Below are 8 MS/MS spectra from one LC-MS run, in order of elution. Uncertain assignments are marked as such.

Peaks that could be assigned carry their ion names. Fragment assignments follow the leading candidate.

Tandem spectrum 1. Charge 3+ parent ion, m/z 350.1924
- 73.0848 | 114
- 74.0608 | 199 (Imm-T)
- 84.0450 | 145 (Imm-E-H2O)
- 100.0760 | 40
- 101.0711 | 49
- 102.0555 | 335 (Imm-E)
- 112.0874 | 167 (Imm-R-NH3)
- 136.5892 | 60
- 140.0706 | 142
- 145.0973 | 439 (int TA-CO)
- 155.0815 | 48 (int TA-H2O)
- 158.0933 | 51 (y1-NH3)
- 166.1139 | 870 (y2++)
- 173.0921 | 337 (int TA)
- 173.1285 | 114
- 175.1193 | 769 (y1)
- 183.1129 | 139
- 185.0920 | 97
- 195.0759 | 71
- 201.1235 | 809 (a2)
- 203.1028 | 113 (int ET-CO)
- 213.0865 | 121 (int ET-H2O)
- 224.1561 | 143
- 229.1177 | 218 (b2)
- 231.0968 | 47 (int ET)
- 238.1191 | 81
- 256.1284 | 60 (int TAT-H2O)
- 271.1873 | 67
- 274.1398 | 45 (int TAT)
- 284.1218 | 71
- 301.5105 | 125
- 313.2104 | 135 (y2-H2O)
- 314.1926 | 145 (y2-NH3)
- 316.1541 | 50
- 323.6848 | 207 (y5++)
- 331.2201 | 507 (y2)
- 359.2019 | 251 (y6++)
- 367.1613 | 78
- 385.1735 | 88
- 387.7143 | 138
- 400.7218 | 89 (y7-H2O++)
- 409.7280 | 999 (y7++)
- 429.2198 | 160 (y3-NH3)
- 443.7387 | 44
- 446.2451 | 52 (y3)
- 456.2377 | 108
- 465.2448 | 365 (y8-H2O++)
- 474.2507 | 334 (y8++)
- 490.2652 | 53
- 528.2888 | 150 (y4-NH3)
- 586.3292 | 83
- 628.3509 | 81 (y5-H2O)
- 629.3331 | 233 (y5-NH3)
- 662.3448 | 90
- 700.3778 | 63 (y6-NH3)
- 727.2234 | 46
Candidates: {"VETATVDRR at M+2": "90%"}
Theoretical neutral mass: 1045.5516 Da | Cleavages seen: 7 of 8 | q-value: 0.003 | Protein's organism: Streptomyces peucetius

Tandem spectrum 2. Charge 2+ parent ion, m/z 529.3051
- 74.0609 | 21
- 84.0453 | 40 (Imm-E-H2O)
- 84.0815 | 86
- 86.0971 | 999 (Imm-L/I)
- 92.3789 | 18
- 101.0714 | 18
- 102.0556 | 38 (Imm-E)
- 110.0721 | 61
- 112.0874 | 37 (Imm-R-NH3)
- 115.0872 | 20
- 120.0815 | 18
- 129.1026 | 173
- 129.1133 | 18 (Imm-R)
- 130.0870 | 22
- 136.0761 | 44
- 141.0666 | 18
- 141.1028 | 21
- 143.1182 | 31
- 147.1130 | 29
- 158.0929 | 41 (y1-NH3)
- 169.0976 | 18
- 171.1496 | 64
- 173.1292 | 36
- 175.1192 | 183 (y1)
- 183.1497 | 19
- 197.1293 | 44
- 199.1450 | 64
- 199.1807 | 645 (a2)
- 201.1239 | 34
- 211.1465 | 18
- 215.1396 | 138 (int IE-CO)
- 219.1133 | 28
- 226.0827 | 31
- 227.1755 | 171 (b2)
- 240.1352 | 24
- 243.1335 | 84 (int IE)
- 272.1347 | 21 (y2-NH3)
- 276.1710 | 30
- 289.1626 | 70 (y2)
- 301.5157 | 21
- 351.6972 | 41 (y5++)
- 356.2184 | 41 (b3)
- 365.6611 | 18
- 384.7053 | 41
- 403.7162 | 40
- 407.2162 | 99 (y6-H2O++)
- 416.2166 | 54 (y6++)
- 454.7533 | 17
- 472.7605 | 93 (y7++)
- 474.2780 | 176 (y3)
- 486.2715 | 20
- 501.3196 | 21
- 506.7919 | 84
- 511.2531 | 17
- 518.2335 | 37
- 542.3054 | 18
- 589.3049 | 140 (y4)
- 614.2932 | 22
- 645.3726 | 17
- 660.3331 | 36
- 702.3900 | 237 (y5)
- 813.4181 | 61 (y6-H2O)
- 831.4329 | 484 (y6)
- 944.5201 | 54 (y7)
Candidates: {"IIELDK[Carbamidomethyl]NR": "75%"}

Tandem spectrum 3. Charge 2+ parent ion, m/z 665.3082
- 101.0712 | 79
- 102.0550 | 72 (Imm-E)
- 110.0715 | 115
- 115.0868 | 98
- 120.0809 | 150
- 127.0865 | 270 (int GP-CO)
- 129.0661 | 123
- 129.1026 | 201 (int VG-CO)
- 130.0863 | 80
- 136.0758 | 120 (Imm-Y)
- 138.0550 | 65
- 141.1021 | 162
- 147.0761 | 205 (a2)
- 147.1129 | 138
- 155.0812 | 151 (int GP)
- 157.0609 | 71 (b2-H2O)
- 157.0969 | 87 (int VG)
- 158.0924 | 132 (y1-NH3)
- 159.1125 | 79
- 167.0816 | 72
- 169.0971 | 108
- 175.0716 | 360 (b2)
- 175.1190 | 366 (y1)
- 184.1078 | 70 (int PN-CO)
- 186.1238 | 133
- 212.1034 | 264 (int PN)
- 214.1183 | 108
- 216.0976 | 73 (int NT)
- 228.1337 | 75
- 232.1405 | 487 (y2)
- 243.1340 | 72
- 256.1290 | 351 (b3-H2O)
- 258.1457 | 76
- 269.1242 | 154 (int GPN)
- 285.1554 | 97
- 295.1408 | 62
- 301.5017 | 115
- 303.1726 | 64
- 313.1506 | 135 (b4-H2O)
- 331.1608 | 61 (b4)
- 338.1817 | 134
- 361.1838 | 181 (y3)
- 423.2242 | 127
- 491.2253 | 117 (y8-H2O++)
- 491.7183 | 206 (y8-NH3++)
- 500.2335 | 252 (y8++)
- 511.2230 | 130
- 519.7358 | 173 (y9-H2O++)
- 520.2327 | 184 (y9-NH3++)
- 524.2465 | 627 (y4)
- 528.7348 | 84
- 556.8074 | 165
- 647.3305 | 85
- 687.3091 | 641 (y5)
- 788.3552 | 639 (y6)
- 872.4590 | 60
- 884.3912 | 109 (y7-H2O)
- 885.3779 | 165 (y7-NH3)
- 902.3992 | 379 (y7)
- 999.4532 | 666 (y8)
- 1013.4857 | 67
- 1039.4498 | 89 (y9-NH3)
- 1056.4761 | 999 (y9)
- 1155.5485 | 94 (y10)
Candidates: {"SSVGPNTYYEGR": "99%"}
Theoretical neutral mass: 1328.5997 Da | Cleavages seen: 10 of 11 | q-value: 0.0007

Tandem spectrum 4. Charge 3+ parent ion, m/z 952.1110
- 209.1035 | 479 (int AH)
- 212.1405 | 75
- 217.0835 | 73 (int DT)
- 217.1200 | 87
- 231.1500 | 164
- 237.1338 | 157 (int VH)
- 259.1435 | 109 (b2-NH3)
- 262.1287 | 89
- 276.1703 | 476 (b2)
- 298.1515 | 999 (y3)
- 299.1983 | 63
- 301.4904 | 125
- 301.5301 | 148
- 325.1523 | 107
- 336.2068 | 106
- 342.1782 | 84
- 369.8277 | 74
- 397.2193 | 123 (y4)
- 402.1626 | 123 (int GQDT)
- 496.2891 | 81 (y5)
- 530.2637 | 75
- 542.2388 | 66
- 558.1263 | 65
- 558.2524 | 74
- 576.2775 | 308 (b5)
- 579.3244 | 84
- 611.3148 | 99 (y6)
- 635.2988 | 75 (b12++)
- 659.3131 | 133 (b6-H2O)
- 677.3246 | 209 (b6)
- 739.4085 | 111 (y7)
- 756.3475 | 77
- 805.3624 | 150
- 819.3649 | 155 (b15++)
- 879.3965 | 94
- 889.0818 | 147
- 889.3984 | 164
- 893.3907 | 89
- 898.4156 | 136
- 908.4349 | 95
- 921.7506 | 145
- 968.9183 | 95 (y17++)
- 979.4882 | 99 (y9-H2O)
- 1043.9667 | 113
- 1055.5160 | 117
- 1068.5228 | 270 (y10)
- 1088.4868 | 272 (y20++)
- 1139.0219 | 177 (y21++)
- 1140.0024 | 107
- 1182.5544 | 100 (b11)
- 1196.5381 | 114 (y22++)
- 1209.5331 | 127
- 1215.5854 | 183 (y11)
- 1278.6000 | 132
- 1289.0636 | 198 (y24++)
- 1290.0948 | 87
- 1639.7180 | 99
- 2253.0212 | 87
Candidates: {"FKGQDTPAAHESAC[Carbamidomethyl]HFAEEKDVVHAA at M+2": "99%"}
Theoretical neutral mass: 2851.2984 Da | Cleavages seen: 14 of 25 | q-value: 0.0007 | Protein's organism: Streptomyces peucetius

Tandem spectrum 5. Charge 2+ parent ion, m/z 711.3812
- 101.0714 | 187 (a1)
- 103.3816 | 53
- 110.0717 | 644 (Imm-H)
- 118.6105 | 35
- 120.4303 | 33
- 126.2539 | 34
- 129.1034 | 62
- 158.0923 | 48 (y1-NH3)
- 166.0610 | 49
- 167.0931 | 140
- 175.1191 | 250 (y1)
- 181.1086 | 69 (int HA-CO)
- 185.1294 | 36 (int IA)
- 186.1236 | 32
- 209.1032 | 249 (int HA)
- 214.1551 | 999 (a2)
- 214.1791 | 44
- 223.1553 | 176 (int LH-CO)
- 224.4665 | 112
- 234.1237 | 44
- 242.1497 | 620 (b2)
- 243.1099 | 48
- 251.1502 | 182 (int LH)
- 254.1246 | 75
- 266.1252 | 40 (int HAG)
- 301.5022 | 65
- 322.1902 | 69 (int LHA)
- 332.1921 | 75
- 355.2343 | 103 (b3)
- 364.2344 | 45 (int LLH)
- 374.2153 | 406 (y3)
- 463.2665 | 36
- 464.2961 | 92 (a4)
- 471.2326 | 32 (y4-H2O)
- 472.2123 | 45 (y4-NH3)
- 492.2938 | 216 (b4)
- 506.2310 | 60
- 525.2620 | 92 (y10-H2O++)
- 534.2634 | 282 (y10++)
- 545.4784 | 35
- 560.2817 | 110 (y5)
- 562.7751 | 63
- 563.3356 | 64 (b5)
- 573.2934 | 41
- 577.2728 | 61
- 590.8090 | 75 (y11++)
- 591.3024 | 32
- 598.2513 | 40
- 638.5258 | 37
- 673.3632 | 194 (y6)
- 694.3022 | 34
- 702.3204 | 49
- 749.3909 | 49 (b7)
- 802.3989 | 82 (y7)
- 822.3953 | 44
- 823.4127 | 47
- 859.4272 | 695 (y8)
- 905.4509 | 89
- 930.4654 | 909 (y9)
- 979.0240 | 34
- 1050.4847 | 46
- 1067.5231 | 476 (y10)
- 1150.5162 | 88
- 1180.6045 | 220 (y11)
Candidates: {"[Carbamidomethyl]-ALLHAGEIADQAR": "70%"}

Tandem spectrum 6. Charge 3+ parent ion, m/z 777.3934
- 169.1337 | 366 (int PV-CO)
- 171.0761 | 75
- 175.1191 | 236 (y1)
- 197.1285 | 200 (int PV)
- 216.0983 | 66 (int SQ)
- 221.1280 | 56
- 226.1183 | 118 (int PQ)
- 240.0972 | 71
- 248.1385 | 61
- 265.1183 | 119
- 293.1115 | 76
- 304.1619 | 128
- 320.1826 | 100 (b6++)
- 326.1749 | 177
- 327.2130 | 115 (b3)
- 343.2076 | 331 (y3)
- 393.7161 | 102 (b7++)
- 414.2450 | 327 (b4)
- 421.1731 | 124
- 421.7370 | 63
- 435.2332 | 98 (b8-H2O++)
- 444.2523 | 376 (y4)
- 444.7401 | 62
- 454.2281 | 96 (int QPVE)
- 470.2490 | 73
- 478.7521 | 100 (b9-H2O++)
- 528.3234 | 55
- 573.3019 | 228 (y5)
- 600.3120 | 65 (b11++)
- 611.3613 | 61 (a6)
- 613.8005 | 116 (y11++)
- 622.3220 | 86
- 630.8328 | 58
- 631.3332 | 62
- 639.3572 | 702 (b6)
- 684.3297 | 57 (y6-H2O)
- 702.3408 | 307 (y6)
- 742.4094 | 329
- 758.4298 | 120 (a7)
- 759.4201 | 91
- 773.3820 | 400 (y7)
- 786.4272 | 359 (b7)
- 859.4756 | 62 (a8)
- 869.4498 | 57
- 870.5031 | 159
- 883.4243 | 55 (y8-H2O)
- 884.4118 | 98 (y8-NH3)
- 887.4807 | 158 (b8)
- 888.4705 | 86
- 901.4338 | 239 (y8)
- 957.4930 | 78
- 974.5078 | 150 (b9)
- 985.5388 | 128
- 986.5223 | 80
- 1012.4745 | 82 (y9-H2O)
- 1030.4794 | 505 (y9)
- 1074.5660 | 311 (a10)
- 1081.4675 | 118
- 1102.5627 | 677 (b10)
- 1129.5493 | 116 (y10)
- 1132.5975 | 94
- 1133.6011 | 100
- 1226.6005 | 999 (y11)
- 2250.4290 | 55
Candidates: {"RAVSPQFTSQPVEQAEETPAR at M+2": "99%"}
Theoretical neutral mass: 2327.1506 Da | Cleavages seen: 16 of 20 | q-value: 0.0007

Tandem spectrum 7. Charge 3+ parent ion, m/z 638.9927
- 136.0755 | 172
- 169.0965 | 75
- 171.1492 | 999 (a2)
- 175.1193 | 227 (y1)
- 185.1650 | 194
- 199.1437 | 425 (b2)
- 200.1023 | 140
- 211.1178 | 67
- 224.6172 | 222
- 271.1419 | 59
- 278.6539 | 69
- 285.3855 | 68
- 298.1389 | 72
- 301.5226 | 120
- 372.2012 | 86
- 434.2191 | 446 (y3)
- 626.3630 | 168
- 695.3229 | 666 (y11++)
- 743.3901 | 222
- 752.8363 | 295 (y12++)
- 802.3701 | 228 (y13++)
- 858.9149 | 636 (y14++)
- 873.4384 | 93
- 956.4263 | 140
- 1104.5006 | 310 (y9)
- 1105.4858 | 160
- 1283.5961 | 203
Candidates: {"VVLVDERPEEVTDMQR": "90%"}
Theoretical neutral mass: 1913.9517 Da | Cleavages seen: 7 of 15 | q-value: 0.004 | Protein's organism: Streptomyces peucetius

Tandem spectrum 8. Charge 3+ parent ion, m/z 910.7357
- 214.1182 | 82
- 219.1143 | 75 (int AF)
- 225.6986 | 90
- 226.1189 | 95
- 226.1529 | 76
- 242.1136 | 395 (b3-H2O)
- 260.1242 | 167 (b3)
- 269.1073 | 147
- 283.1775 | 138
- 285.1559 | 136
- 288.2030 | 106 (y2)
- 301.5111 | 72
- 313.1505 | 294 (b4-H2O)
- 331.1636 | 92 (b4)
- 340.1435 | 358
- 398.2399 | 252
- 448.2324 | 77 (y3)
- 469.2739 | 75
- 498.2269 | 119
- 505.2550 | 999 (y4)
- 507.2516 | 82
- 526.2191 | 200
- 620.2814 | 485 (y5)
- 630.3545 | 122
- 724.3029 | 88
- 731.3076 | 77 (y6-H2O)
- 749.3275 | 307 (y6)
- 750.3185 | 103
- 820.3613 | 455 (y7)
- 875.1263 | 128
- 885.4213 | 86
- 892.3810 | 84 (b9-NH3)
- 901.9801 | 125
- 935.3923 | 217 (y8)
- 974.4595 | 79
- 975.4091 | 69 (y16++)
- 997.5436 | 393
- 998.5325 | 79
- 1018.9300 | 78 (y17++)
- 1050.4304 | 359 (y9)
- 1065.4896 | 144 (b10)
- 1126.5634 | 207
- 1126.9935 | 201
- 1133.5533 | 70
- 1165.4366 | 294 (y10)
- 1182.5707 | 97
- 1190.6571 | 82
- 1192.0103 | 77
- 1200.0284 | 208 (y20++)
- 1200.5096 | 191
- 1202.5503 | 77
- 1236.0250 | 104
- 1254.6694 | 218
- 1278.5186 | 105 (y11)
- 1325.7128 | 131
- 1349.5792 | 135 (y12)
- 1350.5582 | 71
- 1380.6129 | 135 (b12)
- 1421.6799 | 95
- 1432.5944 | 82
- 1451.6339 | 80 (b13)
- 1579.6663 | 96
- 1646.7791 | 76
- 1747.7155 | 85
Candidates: {"SATAFSQSERWEALDDDAEN[Deamidated]GC[Carbamidomethyl]IR at M+1": "90%"}
Theoretical neutral mass: 2728.1671 Da | Cleavages seen: 16 of 23

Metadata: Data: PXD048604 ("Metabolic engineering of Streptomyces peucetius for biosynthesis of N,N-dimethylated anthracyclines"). Derived from Streptomyces peucetius subsp. caesius. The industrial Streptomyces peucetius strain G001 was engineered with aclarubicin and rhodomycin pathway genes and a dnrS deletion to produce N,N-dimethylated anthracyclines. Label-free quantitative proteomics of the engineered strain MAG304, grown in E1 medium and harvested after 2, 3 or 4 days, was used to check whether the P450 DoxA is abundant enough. The enzyme used for digestion was trypsin. Spectra from Q Exactive HF, fragmentation method HCD.